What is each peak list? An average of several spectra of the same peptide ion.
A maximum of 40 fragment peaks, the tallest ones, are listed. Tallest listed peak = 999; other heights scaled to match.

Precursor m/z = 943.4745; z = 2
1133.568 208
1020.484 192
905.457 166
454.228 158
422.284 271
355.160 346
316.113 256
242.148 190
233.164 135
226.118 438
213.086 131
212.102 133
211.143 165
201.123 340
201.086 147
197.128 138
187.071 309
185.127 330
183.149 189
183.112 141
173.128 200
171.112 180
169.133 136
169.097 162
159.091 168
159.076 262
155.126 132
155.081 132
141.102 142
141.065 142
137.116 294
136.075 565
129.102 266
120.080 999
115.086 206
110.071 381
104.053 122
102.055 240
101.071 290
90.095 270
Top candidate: VEAPQEVIDELETTFR[Label:13C(6)15N(4)] (high)
Modified residues: a heavy SILAC label on R16
Molecular formula: C76[13C]6H130N16[15N]4O30
Explained intensity: 34%
From protein: Small ribosomal subunit protein bS6 (rpsF, P02358)
Organism: Escherichia coli
Order taken from the database: V1-V7, E10-F15
Assignments: y1 185.127, y7 905.457, y8 1020.484, y9 1133.568, a2 201.123, int(PQE) 355.160, int(PQEV) 454.228, immonium Q 101.071, immonium E 102.055, immonium F 120.080

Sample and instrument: Origin (species): Escherichia coli. Fragmentation by HCD.